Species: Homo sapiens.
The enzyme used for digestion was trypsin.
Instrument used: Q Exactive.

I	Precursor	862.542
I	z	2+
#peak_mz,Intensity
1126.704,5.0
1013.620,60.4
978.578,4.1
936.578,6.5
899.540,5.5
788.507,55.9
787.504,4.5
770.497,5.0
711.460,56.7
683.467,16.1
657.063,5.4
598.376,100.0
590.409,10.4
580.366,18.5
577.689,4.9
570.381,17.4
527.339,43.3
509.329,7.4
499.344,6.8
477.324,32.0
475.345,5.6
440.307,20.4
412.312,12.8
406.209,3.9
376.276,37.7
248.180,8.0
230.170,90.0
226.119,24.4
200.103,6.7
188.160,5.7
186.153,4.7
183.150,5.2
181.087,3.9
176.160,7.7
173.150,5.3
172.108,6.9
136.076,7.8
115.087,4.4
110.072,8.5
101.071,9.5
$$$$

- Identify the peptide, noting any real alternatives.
  [+229.1629]-PLSAIPQPTITK[+229.1629]
ID confidence: 99%
Alternative assignments: none in contention

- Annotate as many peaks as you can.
  101.071 imm(Q), 226.119 PQ internal, 230.170 intact tag, 376.276 y1, 412.312 a2, 440.307 b2, 477.324 y2, 499.344 a3, 509.329 b3-H2O, 527.339 b3, 570.381 a4, 580.366 b4-H2O, 590.409 y3, 598.376 b4, 683.467 a5, 711.460 b5, 770.497 y5-H2O, 788.507 y5, 899.540 y6-NH3, 936.578 b7, 1013.620 y7, 1126.704 y8